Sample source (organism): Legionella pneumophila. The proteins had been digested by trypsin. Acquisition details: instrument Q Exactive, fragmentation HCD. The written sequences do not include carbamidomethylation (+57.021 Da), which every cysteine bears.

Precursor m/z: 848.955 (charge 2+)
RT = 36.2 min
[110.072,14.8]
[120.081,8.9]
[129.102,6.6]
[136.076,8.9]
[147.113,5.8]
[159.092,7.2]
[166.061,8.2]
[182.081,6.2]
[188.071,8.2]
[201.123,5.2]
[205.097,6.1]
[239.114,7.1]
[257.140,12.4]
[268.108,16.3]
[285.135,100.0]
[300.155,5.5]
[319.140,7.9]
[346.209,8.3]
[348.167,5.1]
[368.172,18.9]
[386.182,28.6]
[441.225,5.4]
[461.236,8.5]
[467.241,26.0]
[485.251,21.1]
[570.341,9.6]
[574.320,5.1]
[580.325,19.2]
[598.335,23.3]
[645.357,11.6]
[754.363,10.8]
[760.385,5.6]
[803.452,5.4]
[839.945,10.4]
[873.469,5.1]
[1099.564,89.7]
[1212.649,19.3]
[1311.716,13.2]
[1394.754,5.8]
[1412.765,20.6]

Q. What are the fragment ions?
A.
147.11 y1
346.21 y3
461.24 y4
574.32 y5
645.36 y6
760.39 y7
873.47 y8
1099.56 y10
1212.65 y11
1311.72 y12
1412.77 y13
285.14 b2
386.18 b3
485.25 b4
598.34 b5
129.10 y1-H2O
1394.75 y13-H2O
368.17 b3-H2O
467.24 b4-H2O
580.33 b5-H2O
257.14 a2
570.34 a5
839.95 parent-H2O^2
201.12 TV internal
239.11 HT internal
300.16 IDA internal
110.07 immonium H
120.08 immonium F

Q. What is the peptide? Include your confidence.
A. FHTVIPEIDALDAQK
Confidence: 90%
Other contenders: none